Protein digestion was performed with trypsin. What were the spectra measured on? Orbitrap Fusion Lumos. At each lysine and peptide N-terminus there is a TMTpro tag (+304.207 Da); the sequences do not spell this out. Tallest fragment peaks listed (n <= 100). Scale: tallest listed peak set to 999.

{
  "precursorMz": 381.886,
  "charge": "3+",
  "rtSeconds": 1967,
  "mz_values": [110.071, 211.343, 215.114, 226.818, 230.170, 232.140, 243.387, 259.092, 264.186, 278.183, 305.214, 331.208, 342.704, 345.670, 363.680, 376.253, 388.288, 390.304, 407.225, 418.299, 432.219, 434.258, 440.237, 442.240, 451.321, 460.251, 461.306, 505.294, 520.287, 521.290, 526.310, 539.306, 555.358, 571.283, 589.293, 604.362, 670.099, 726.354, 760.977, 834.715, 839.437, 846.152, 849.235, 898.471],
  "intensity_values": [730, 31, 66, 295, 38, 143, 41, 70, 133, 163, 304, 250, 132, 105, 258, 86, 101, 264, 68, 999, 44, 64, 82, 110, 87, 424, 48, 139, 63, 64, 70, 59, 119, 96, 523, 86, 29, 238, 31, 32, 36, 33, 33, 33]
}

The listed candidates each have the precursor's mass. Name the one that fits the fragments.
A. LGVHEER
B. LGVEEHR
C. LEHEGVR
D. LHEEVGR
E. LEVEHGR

D.

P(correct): 99%
Annotation:
* 418.299 = b1
* 110.071 = imm(H)
* 589.293 = y5
* 460.251 = y4
* 305.214 = whole tag
* 390.304 = a1
* 363.680 = y6^2+
* 331.208 = y3
* 726.354 = y6
* 278.183 = b2^2+
* 232.140 = y2
* 342.704 = b3^2+
* 555.358 = b2
* 442.240 = y4-H2O
* 571.283 = y5-H2O
* 259.092 = internal EE
* 407.225 = b4^2+
* 215.114 = y2-NH3